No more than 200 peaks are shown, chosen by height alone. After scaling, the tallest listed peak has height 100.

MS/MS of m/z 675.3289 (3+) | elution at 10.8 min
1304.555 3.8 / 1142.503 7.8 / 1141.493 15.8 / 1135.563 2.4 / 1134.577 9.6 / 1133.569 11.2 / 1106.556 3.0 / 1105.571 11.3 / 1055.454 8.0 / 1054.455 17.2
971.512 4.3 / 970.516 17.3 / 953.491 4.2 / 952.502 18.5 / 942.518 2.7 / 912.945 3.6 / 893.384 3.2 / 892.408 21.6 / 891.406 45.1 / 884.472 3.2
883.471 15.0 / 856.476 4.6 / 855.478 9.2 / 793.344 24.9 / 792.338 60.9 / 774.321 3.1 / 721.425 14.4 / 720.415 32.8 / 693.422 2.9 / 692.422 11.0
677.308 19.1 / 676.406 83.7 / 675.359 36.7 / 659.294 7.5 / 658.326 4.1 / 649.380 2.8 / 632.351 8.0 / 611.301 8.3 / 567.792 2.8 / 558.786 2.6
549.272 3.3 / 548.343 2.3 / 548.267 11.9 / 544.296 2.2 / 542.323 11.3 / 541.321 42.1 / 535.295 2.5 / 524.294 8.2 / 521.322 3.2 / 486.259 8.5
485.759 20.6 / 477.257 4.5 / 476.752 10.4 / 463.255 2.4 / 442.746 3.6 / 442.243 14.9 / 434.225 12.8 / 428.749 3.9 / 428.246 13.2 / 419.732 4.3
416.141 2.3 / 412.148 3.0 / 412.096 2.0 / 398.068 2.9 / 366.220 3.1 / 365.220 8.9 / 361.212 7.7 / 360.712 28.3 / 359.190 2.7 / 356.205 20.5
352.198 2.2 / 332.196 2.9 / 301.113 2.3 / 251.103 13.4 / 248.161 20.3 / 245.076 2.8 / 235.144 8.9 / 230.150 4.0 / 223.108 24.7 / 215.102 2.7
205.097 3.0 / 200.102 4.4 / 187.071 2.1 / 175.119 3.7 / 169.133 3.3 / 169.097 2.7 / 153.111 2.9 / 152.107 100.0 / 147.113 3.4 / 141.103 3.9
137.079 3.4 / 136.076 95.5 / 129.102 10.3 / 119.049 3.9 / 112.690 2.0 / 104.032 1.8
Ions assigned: 129.102 y1-H2O+; 136.076 imm. Y; 137.079 imm. Y iso1; 141.103 internal PA-CO; 147.113 y1+; 169.097 internal PA; 187.071 internal GE; 200.102 b2+; 215.102 internal VD; 223.108 internal YS-CO; 230.150 y2-H2O+; 245.076 internal DE; 248.161 y2+; 251.103 internal YS; 301.113 internal ENG; 352.198 b6-NH3++; 356.205 b3+; 359.190 y3-H2O+; 360.712 b6++; 361.212 b6++ iso1; 365.220 internal PAK(+68.03); 366.220 internal PAK(+68.03) iso1; 416.141 internal DENG; 434.225 y4+; 442.243 b7++; 442.746 b7++ iso1; 476.752 b8-H2O++; 477.257 b8-H2O++ iso1; 485.759 b8++; 486.259 b8++ iso1; 521.322 internal RPAK(+68.03); 524.294 b5+; 548.267 y5+; 549.272 y5+ iso1; 558.786 b9-NH3++; 659.294 y6-H2O+; 677.308 y6+; 692.422 a6+; 693.422 a6+ iso1; 720.415 b6+; 774.321 y7-H2O+; 792.338 y7+; 793.344 y7+ iso1; 883.471 b7+; 884.472 b7+ iso1; 891.406 y8+; 892.408 y8+ iso1; 912.945 y15++; 942.518 a8+; 952.502 b8-H2O+; 953.491 b8-NH3+; 970.516 b8+; 971.512 b8+ iso1; 1054.455 y9+; 1055.454 y9+ iso1; 1133.569 b9+; 1134.577 b9+ iso1; 1141.493 y10+; 1142.503 y10+ iso1; 1304.555 y11+
First choice: AQRPAK(+68.03)YSYVDENGETK (almost certain)
Mods: crotonylation on K6; Molecular formula: C88H134N24O31; Mass error: +0.1 ppm; Explained intensity: 64%; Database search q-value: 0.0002; Source protein: DNA-binding protein H-NS (hns, P0ACG0); Measured neutral mass: 2022.965 Da; Order not fixed by the main ion series: A1-Q2, P4-A5, G14-E15

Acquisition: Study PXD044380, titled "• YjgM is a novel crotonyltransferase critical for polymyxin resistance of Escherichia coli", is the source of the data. Source organism: Escherichia coli. The study asks whether lysine crotonylation occurs in Escherichia coli and how the crotonyltransferase YjgM affects polymyxin resistance through crotonylation of PmrA. Crotonylated peptides were enriched from whole-cell protein digests and analysed by LC-MS/MS. Only one wild-type run is deposited here. Recorded for this sample: material: whole-cell protein; genotype: wild type; extract: crotonyl-lysine peptide enrichment. The protease here was trypsin. Fragment spectra were generated by HCD and measured on Q Exactive.